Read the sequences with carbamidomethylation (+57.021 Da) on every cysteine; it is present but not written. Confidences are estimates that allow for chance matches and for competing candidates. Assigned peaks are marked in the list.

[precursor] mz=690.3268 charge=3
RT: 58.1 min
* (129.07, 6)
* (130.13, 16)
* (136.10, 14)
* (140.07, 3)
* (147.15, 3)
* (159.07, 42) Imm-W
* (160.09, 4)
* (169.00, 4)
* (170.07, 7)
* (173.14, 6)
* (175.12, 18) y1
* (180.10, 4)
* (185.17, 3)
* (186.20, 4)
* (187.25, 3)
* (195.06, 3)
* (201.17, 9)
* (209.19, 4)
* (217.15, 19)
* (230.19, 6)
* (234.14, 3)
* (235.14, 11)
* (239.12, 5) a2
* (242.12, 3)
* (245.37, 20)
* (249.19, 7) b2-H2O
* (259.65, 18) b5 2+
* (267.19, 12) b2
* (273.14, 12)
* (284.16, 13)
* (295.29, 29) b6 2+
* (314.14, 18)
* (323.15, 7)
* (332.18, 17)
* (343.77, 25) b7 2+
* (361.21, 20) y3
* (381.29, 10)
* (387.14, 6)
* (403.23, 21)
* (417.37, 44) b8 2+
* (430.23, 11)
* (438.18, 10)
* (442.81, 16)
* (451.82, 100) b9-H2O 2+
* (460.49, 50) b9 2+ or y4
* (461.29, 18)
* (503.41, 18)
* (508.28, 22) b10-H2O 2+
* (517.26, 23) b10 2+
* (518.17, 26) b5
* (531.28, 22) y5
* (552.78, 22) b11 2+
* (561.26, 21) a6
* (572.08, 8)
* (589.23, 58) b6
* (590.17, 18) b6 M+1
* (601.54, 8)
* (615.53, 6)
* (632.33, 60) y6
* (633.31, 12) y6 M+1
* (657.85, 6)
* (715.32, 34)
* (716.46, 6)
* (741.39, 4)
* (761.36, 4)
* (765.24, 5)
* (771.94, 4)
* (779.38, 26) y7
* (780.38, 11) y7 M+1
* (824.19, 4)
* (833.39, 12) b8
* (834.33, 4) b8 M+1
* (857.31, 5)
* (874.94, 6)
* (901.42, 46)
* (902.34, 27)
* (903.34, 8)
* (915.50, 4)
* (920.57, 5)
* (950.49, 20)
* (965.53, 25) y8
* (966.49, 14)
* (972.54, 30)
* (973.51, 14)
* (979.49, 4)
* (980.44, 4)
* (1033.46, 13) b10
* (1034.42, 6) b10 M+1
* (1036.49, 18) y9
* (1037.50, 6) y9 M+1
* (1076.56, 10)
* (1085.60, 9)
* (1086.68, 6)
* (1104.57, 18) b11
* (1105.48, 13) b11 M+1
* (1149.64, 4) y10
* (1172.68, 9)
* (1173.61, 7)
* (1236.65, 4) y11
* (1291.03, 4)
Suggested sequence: HEGGHAPFSLAWM(ox)TAVGER, probability 99%
Modified residues: oxidation on M13; Elemental formula: C91H133N27O27S; Calculated mass: 2067.9585 Da; Precursor error: +0.0 ppm; Organism: Mycolicibacterium smegmatis; Neutral mass: 2067.959 Da; Residues the ladder does not order: H1-E2, G3-H5, A15-V16, G17-E18

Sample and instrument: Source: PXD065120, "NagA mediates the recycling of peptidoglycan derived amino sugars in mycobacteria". Sample organism: Mycolicibacterium smegmatis. Sample details: material: whole cells; medium: Middlebrook 7H9; time: mid-exponential phase (OD600 0.8); genotype: nagA deletion mutant. The proteins were cleaved with trypsin. The mass spectrometer used for acquisition was Orbitrap Fusion. The fragment scans are low resolution (about ±0.5 m/z).